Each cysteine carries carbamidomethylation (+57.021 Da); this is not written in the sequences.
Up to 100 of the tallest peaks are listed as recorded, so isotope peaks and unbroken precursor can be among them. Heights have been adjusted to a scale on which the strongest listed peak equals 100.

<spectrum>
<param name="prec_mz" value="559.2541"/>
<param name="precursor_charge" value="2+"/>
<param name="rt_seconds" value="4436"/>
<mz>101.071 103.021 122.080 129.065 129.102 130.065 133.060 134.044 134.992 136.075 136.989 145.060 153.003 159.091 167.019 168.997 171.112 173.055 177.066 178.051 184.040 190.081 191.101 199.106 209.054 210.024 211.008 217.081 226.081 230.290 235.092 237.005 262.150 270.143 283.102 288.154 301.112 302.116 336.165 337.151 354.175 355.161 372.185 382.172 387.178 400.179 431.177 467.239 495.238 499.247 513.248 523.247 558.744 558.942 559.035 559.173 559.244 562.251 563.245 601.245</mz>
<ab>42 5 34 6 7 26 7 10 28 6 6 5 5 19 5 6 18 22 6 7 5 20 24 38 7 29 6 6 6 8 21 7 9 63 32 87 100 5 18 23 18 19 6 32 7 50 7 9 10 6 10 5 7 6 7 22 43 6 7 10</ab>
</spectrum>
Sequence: DGQVVSDEPTA
Assignment confidence: high, 99%
Other candidates: none found
Modified residues: none
Theoretical neutral mass: 1116.4935 Da
Precursor mass error: +0.1 ppm
Backbone bonds with an ion: 6 of 10
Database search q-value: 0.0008
Protein match: ABC transporter, ATP-binding protein (VC_1568, Q9KRR8)
Location: 223-233
Organism: Vibrio cholerae
Observed mass: 1116.494 Da
Order not shown by the fragments: D1-G2, S6-E8, T10-A11
Fragment matches: 101.071 (Imm-Q), 145.060 (a2), 171.112 (int PT-CO), 173.055 (b2), 191.101 (y2), 199.106 (int PT), 270.143 (y3-H2O), 283.102 (b3-H2O), 288.154 (y3), 301.112 (b3), 302.116 (b3 isotope), 372.185 (a4), 382.172 (b4-H2O), 400.179 (b4), 431.177 (int VSDE), 499.247 (b5), 601.245 (y6-H2O)

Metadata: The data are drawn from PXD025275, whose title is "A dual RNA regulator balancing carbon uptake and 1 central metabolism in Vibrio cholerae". Organism: Vibrio cholerae O1 biovar El Tor str. N16961. Sample details: material: cell lysate immunoprecipitate; genotype: wild type with SPA-tagged vcdP over-expression plasmid; treatment: anti-FLAG pull-down; medium: LB; time: mid-log phase. Proteolysis was carried out with trypsin. Note that the data were acquired on Q Exactive Plus with HCD fragmentation.